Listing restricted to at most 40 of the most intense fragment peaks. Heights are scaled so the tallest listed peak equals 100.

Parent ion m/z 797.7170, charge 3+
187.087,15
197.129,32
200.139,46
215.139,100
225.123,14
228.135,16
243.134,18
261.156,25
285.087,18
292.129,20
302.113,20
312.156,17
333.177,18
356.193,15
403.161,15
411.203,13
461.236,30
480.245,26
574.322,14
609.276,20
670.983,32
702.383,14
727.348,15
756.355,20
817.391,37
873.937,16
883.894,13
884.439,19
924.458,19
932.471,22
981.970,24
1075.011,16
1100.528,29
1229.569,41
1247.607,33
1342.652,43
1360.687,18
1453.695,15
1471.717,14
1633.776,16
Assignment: ELWDTLYQLETDKFEFGEK (prob. 99%)
Modified residues: none
Chemical formula: C111H159N23O36
Theoretical neutral mass: 2390.1318 Da
Bonds covered: 11 of 18
Taxon: Mus musculus
Order not fixed by the main ion series: E1-L2, Y7-Q8, T11-K13, F14-E15, G17-K19
Annotated peaks:
* 333.177 = y3
* 480.245 = y4
* 756.355 = y6
* 1100.528 = y9
* 1229.569 = y10
* 1342.652 = y11
* 1633.776 = y13
* 817.391 = y13++
* 873.937 = y14++
* 924.458 = y15++
* 981.970 = y16++
* 1075.011 = y17++
* 243.134 = b2
* 1453.695 = y12-NH3
* 727.348 = y12-NH3++
* 225.123 = b2-H2O
* 411.203 = b3-H2O
* 215.139 = a2
* 292.129 = int YQ
* 302.113 = int WD
* 403.161 = int WDT

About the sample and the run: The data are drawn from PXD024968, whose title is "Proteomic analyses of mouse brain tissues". The origin of the sample is Mus musculus. Cleaved with trypsin. Mass spectrometer Q Exactive HF, fragmentation HCD.